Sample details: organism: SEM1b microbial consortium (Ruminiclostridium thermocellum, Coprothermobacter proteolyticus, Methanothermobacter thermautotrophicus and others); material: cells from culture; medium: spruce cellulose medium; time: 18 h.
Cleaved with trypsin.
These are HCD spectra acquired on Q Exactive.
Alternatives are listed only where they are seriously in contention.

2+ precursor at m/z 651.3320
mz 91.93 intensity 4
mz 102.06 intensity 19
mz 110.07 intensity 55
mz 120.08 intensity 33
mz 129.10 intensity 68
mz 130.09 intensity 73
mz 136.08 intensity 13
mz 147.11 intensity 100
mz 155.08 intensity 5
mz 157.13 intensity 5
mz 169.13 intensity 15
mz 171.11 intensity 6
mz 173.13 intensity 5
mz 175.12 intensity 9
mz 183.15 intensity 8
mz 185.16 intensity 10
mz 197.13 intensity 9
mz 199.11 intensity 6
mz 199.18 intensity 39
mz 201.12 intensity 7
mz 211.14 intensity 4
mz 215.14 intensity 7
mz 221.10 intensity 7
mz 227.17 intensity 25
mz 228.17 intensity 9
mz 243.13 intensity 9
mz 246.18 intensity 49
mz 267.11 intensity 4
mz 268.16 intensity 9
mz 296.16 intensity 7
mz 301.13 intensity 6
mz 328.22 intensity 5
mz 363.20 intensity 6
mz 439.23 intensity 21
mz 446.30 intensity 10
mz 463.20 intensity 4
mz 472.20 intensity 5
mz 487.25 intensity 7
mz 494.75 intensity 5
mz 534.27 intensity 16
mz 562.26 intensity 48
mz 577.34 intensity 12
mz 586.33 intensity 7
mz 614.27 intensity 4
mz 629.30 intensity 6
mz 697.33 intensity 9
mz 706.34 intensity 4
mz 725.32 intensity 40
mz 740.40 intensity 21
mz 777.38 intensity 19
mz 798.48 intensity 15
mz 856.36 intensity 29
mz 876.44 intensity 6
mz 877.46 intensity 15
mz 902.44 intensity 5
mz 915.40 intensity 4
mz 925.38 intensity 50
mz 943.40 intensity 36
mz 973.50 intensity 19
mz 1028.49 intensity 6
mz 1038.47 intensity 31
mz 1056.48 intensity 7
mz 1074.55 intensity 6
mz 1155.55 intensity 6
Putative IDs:
* [-17.0265]-QALEHYMSIVK (firm, 99%)
PTMs: cyclisation to pyroglutamate on the N-terminus | Monoisotopic mass: 1300.6486 Da | Precursor error: +0.7 ppm | Cleavages seen: 8 of 10 | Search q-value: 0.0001 | Order not shown by the fragments: Q1-L3
Peak labels: 147.11 is y1, 130.09 is y1-NH3, 129.10 is y1-H2O, 110.07 is immonium H, 925.38 is b8-H2O, 246.18 is y2, 562.26 is b5, 725.32 is b6, 943.40 is b8, 1038.47 is b9-H2O, 856.36 is b7, 740.40 is y6, 439.23 is y7^2+, 102.06 is immonium E, 534.27 is a5, 877.46 is y7, 136.08 is immonium Y, 577.34 is y5, 446.30 is y4, 697.33 is a6, 268.16 is a3, 243.13 is internal LE, 228.17 is y2-H2O, 296.16 is b3, 215.14 is internal LE-CO, 201.12 is internal SI, 1056.48 is b9, 1028.49 is a9, 301.13 is internal HY, 1155.55 is b10, 155.08 is a2, 494.75 is y8-H2O^2+, 173.13 is internal SI-CO, 472.20 is b8^2+, 915.40 is a8, 267.11 is internal EH, 463.20 is b8-H2O^2+
Likely also present: LITPVAMEEGLK [z=2] - 227.17 is b2, 328.22 is b3, 706.34 is y6, 777.38 is y7, 876.44 is y8, 973.50 is y9, 1074.55 is y10